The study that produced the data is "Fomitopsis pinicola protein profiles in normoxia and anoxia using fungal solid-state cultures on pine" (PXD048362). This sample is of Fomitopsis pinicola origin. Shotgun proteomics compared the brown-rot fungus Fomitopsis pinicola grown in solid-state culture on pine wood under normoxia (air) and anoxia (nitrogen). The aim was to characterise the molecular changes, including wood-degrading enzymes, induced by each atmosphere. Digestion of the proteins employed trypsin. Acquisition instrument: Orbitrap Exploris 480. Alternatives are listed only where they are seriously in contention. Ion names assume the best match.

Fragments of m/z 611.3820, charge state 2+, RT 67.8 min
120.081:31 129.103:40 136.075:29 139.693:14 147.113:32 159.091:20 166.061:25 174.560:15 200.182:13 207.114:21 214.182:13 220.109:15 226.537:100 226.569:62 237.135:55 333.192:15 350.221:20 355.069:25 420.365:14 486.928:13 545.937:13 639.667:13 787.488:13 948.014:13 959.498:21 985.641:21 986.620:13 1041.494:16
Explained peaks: 147.113 = y1 +K | 985.641 = y9 | 237.135 = b2 +VH | 350.221 = b3 +L | 129.103 = y1-H2O
Possible sequences: {"VHLLTLDALVK": 0.90}
Mods: none
Chemical formula: C57H100N14O15
Theoretical neutral mass: 1220.7493 Da
Mass error: +0.2 ppm
Intensity explained: 24%
Backbone bonds with an ion: 3 of 10
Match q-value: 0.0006
Source protein: Rho-GAP domain-containing protein (FOMPIDRAFT_1023391, S8EDN0)
Location: 700-710
Order not shown by the fragments: V1-H2, L4-V10